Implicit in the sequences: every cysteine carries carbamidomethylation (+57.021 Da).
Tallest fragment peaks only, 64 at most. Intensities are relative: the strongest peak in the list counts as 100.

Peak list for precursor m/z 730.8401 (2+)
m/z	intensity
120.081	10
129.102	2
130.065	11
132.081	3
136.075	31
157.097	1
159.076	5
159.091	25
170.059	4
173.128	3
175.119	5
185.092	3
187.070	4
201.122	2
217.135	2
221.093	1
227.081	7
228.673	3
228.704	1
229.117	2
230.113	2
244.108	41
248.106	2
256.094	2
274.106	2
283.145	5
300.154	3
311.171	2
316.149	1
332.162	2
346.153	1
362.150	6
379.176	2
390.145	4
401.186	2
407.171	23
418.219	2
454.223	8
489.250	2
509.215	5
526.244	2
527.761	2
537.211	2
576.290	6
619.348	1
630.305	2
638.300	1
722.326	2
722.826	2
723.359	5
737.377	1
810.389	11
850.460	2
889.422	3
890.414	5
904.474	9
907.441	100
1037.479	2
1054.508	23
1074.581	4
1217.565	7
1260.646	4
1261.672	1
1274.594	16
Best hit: WGYFPSFSAGWR
Confidence: 99%
Modified residues: none
Chemical formula: C73H89N17O16
Calculated mass: 1459.6673 Da
Bond coverage: 9 of 11
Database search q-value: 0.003
Precursor neutral mass: 1459.666 Da
Residues the ladder does not order: S8-A9, G10-W11
Identified fragments:
mz,ion
120.08,immonium F
136.08,immonium Y
157.10,internal PS-CO
159.08,internal SA
159.09,immonium W
175.12,y1
185.09,internal PS
221.09,internal GY
244.11,b2
332.16,internal FPS
379.18,a3
407.17,b3
418.22,y3
454.22,y8²⁺
527.76,y9²⁺
576.29,y5
722.33,prec-NH3²⁺
722.83,prec-NH3²⁺ isotope
723.36,y6
810.39,y7
890.41,y8-NH3
907.44,y8
1037.48,y9-NH3
1054.51,y9
1217.57,y10
1274.59,y11

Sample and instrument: Enzyme used for proteolysis: trypsin. Setup: Q Exactive HF, HCD.